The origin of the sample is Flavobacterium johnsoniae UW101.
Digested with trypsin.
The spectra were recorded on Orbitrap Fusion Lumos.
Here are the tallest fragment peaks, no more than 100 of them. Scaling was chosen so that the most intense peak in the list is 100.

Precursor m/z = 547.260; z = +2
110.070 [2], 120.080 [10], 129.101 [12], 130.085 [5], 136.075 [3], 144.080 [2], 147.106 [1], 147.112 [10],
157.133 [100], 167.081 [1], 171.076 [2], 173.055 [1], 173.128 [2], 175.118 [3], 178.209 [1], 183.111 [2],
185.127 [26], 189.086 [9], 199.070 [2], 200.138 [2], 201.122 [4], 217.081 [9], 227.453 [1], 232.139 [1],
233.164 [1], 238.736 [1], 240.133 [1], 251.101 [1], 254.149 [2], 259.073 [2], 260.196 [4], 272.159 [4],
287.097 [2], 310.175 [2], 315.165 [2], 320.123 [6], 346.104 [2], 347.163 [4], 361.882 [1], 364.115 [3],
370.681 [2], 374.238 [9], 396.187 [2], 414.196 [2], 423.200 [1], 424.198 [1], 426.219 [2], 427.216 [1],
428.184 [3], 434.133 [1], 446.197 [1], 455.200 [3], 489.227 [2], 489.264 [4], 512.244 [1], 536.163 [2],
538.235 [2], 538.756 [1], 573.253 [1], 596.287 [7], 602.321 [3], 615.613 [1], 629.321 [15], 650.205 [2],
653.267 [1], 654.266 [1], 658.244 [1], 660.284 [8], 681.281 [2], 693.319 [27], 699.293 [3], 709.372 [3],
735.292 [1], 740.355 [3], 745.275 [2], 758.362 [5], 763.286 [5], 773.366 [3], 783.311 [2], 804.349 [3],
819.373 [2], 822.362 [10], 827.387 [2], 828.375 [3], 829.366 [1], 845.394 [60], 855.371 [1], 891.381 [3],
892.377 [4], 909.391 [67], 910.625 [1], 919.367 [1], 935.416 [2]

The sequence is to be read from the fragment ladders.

Given a precursor m/z of 547.260 and a charge of 2+, the neutral mass equals 1092.505 Da.

The y-ion series, read from the C-terminus, with a start of 19.018 (water plus a proton):
y1 147.112: +128.094 = K
y2 260.196: +113.084 = L/I
y3 374.238: +114.042 = N
y4 489.264: +115.026 = D
y6 693.319: +204.055 = tentatively G + M(+15.99), order unknown
y7 822.362: +129.043 = E
y8 909.391: +87.029 = S
Difference between MH+ and the last y ion: 184.12 = tentatively A + L/I, order unknown

b ions, from the N-terminus, starting at a proton (1.007):
b2 185.127: +184.120 = tentatively A + L/I, order unknown
b3 272.159: +87.032 = S

That gives [gap 184.120]SE[gap 204.055]DNLK; these steps do not settle the rest. Any L could be I.

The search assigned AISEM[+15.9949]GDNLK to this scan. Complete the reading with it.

184.120 Da is AI, whose residues add up to 184.121.
204.055 Da is M[+15.9949]G, whose residues add up to 204.057.
Its calculated mass is 1092.512 Da, and the precursor gives 1092.505.

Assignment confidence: 99%
Peak identities: 147.112 y1, 260.196 y2, 374.238 y3, 489.264 y4, 693.319 y6, 347.163 y6 2+, 822.362 y7, 909.391 y8, 455.200 y8 2+, 185.127 b2, 272.159 b3, 129.101 y1-H2O, 130.085 y1-NH3, 629.321 y6-CH4SO, 315.165 y6-CH4SO 2+, 758.362 y7-CH4SO, 804.349 y7-H2O, 845.394 y8-CH4SO, 891.381 y8-H2O, 423.200 y8-CH4SO 2+, 446.197 y8-H2O 2+, 254.149 b3-H2O, 157.133 a2, 173.055 GD internal, 173.128 IS-CO internal, 183.111 IS-H2O internal, 189.086 SE-CO internal, 199.070 SE-H2O internal, 201.122 IS internal, 217.081 SE internal, 287.097 GDN internal, 346.104 SEM[+15.9949]-H2O internal, 364.115 SEM[+15.9949] internal, 434.133 M[+15.9949]GDN internal, 892.377 y8-H2O M+1